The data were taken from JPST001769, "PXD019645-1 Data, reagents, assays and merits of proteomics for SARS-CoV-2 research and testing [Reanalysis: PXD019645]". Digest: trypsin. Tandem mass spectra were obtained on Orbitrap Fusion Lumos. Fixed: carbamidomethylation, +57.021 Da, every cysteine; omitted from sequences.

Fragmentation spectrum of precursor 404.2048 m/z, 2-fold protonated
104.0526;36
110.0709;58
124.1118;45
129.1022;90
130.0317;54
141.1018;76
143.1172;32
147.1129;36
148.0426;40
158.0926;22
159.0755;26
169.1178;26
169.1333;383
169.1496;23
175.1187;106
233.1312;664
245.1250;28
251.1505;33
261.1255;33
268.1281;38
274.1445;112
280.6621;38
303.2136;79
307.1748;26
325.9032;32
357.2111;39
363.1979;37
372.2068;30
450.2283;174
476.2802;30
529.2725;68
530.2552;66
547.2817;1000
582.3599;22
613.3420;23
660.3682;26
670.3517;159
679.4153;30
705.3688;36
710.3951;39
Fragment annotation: y1 (175.1187), y3 (363.1979), y4 (450.2283), y5 (547.2817), y5++ (274.1445), y6 (660.3682), b2 (261.1255), y1-NH3 (158.0926), y2-NH3 (245.1250), y5-H2O (529.2725), y5-NH3 (530.2552), a2 (233.1312), prec-CH4SO++ (372.2068), Imm-M (104.0526)
Plausible peptides:
* M[+15.9949]LPSTSR (almost certain, 99%)
Mods: oxidation on M1
Formula: C32H58N10O12S
Monoisotopic mass: 806.3956 Da
Precursor error: -0.7 ppm
Order not fixed by the main ion series: T5-S6